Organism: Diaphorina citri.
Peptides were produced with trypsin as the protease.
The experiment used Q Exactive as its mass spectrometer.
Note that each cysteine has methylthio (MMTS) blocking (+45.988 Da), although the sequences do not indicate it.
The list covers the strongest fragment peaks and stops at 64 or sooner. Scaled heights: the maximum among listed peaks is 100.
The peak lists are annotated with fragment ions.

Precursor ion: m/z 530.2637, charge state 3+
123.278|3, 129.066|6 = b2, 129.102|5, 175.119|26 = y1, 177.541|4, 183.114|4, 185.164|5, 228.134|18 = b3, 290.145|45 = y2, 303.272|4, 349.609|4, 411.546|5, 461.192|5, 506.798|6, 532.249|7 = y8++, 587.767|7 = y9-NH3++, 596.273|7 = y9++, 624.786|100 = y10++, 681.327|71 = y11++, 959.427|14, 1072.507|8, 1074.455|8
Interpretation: AGVLGQMEELRDDR (almost certain, 99%)
Mods: none; Elemental formula: C64H109N21O24S; Calculated monoisotopic mass: 1587.7675 Da; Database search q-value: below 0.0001; Protein's organism: Diaphorina citri; Measured neutral mass: 1587.769 Da